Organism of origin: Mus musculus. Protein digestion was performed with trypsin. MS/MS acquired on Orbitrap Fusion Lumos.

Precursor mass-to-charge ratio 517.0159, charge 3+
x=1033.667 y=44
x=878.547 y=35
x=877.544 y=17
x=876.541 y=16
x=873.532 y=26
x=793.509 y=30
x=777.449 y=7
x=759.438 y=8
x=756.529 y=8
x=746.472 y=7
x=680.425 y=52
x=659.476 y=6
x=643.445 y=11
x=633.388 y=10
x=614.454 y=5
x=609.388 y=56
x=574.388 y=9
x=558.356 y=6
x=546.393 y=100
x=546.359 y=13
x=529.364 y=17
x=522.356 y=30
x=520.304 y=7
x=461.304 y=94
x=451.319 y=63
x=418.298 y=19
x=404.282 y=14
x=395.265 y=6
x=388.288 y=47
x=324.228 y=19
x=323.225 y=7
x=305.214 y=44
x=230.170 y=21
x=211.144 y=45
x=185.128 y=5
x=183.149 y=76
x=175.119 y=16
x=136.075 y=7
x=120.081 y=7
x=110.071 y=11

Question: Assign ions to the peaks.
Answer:
ion	m/z
y1	451.319
y2	522.356
y3	609.388
y4	680.425
y5	793.509
b2	546.393
b3	643.445
b4	756.529
b2-NH3	529.364
internal PIL	324.228
internal PILA	395.265
tag ion	305.214

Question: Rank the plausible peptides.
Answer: {"LK(tmtpro)PILASAK(tmtpro)": "99%"}

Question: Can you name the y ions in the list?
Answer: y1, y2, y3, y4 and y5.

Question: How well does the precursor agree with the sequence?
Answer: Error -0.1 ppm vs. calculated m/z 517.0159.

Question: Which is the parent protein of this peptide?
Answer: Lysyl oxidase homolog 4 (Loxl4, Q924C6), residues 162 to 170.